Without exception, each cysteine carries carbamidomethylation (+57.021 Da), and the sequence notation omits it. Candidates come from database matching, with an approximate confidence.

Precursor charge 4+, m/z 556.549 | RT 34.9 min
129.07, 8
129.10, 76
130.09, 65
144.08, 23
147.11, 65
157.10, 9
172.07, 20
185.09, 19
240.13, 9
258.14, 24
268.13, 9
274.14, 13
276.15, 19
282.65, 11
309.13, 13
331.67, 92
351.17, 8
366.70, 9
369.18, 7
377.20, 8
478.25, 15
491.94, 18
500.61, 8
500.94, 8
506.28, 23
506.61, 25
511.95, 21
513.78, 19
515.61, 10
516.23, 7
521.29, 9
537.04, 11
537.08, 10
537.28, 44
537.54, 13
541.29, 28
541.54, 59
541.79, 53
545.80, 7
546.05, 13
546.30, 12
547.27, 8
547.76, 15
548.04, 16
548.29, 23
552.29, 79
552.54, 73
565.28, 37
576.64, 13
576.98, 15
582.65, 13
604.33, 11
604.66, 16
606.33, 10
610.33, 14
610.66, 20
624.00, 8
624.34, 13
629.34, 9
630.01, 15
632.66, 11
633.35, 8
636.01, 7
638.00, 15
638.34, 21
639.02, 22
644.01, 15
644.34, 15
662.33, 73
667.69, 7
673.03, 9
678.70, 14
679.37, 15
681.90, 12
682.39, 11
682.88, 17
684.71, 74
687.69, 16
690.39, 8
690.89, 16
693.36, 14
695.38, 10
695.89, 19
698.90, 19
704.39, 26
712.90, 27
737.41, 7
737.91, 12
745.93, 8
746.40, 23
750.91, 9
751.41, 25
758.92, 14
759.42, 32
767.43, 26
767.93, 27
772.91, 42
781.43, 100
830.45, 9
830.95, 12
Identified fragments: 781.43 -> b13²⁺ | 331.67 -> y6²⁺ | 552.29 -> prec-NH3⁴⁺ | 129.10 -> y1-H2O | 684.71 -> y18³⁺ | 662.33 -> y6 | 552.54 -> prec-NH3⁴⁺ iso1 | 147.11 -> y1 | 130.09 -> y1-NH3 | 772.91 -> b13-NH3²⁺ | 565.28 -> y5 | 712.90 -> b12²⁺ | 704.39 -> b12-NH3²⁺ | 258.14 -> y2-H2O | 746.40 -> y13²⁺ | 144.08 -> a1 | 639.02 -> y17³⁺ | 172.07 -> b1 | 276.15 -> y2 | 513.78 -> y18⁴⁺ | 185.09 -> internal PS | 478.25 -> y4 | 582.65 -> b15³⁺ | 274.14 -> b4-NH3²⁺ | 309.13 -> b2 | 830.95 -> y15²⁺ iso1 | 282.65 -> b4²⁺ | 830.45 -> y15²⁺ | 366.70 -> b6²⁺ | 521.29 -> b13³⁺ | 157.10 -> internal PS-CO | 377.20 -> y3 | 547.27 -> b4-NH3 | 516.23 -> internal PSTTE
Match: [Carbamyl]-QHVRPAPPRLQTHPSTTEK
Assignment confidence: probable, 90%
Modified residues: carbamylation on the N-terminus
Chemical formula: C95H155N33O29
Theoretical neutral mass: 2222.1668 Da
Intensity explained: 52%
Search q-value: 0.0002
From protein: Ankyrin repeat domain-containing protein 17 isoform X1 (LOC113496677, A0A7E5VUF2)
Organism: Trichoplusia ni
Neutral mass: 2222.167 Da
Order not shown by the fragments: V3-R4, P5-A6, P7-T12

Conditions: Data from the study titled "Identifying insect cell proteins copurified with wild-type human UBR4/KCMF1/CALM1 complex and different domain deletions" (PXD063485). organism=Trichoplusia ni. Conditions of this sample: strain: High Five cells; material: purified recombinant human UBR4/KCMF1/CALM1 complex with copurified insect proteins; extract: HisTrap affinity and size-exclusion purification. The digestion used trypsin. The peptide ions were fragmented by HCD; the mass spectrometer was Orbitrap Exploris 480.